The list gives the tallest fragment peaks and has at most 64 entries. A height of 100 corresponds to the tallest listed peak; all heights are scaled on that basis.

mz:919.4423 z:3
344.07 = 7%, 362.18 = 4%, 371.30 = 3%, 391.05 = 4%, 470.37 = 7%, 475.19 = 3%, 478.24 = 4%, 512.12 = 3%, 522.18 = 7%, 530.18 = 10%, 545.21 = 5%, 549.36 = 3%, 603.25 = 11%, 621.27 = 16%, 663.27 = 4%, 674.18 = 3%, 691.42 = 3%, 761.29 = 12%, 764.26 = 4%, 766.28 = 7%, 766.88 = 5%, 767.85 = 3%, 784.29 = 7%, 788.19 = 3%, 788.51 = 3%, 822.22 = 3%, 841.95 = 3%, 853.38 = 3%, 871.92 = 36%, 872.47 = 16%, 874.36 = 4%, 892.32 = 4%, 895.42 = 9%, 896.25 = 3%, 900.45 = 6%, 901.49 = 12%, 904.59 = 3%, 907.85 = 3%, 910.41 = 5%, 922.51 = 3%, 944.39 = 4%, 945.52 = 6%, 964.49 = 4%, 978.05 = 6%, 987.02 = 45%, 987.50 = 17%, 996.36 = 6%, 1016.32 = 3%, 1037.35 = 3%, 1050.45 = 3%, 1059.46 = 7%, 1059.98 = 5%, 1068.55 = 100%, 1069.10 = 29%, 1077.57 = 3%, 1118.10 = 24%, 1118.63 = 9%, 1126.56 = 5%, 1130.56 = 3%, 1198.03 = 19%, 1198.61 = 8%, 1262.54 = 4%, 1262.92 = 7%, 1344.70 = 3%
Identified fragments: 362.18 = b_3; 470.37 = y_4; 522.18 = b_4; 603.25 = b_5-H2O; 621.27 = b_5; 766.28 = b_6-H2O; 766.88 = y_14++; 784.29 = b_6; 871.92 = y_16++; 895.42 = b_7-H2O; 896.25 = b_7-H2O M+1; 987.02 = y_18++; 996.36 = b_8-H2O; 1068.55 = y_19++; 1118.10 = y_20++; 1126.56 = y_10; 1198.03 = y_21++; 1344.70 = y_12
Candidates:
- MTEC(+57.02)VYETPLTSFAVNDEAKPVVR 99%
Mods: carbamidomethylation on C4
Chemical formula: C120H190N30O40S2
Calculated monoisotopic mass: 2755.3197 Da
Precursor mass error: -5.3 ppm
Matched intensity: 55%
Cleavages seen: 9 of 23
Protein match: phosphoribosylformylglycinamidine synthase (AB1Y20_008975, A0AB34K323)
Location: 154-177
Taxon: Prymnesium parvum
Residues the ladder does not order: M1-E3, E7-T8, P9-L10, T11-S12, F13-A14, V15-K20, P21-R24

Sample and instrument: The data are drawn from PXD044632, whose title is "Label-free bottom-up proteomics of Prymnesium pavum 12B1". The sample is from Prymnesium parvum. Experimental condition: strain: 12B1; material: lyophilized cell pellet; extract: tryptic peptides (urea/SDS lysate). Digestion: trypsin. Data were collected with CID fragmentation on Orbitrap Fusion. Fragment m/z values are accurate only to about 0.5.